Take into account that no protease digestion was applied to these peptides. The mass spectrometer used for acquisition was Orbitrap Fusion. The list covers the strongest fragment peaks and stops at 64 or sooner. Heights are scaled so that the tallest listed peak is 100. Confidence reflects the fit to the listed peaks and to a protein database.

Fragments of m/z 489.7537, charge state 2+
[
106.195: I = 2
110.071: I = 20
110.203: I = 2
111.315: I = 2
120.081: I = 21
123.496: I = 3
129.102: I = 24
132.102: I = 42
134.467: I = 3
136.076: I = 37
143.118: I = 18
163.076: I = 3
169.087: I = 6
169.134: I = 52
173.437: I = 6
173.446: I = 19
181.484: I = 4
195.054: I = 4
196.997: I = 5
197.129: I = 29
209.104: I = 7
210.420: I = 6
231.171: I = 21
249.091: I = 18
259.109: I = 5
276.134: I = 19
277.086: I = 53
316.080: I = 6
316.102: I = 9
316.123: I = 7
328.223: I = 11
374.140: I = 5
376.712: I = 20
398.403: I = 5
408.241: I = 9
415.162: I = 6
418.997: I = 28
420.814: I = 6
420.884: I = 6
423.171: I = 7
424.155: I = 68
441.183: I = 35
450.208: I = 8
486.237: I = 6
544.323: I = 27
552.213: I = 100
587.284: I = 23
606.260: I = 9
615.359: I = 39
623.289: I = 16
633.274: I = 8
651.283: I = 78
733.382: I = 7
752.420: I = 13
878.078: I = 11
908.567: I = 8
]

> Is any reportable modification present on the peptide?
Yes, namely oxidation on M1.

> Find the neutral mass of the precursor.
977.493 Da, from (m/z − 1.00728) × 2.

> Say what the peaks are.
132.102: y1, 231.171: y2, 328.223: y3, 277.086: b2, 424.155: b3, 552.213: b4, 651.283: b5, 587.284: b5-CH4SO, 633.274: b5-H2O, 249.091: a2, 623.289: a5, 169.134: internal-VP-CO, 197.129: internal-VP, 276.134: internal-FQ, 120.081: imm(F)

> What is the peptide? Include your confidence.
M(ox)EFQVPVI (confident, 99%)

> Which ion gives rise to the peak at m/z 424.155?
m/z 424.155 is b3: the first 3 residues (MEF), charge 1+.

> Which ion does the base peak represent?
That's b4 at m/z 552.213, in other words the first 4 residues (MEFQ), charge 1+.

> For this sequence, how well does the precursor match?
Since the calculated m/z is 489.7519, the error works out to +3.7 ppm.